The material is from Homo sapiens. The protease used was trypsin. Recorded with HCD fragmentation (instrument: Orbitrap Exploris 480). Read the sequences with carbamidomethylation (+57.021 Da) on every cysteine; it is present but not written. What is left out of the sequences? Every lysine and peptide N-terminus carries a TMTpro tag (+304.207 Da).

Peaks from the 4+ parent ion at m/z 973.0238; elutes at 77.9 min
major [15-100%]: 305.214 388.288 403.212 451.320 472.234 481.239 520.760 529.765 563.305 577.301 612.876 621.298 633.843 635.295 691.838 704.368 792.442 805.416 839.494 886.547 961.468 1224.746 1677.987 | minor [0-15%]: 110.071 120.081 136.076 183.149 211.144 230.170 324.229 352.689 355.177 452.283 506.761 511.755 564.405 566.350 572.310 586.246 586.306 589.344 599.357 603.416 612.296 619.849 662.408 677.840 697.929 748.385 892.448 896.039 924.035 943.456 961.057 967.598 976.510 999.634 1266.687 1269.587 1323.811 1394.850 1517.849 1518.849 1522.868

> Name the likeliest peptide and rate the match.
FHDTSS(ph)PLLISGTSAAELPWAVKPEDK, probability 98%

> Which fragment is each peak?
110.07 [immonium H]; 120.08 [immonium F]; 183.15 [int PL-CO]; 211.14 [int PL]; 305.21 [whole tag]; 324.23 [int PLL]; 352.69 [b3++]; 355.18 [int PWA]; 403.21 [b4++]; 451.32 [y1]; 452.28 [b1]; 481.24 [b6-H3PO4++]; 529.77 [b7-H3PO4++]; 566.35 [y2]; 586.31 [b8-H3PO4++]; 589.34 [b2]; 603.42 [int AVK]; 612.88 [y5++]; 635.30 [b8++]; 662.41 [y6++]; 691.84 [b9++]; 697.93 [y7++]; 704.37 [b3]; 748.39 [b10++]; 792.44 [y4]; 805.42 [b4]; 839.49 [y9++]; 886.55 [int PWAVK]; 892.45 [b5]; 896.04 [y10++]; 961.47 [b6-H3PO4]; 1224.75 [y5]; 1269.59 [b8]; 1323.81 [y6]; 1394.85 [y7]; 1677.99 [y9]

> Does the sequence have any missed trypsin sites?
No, none.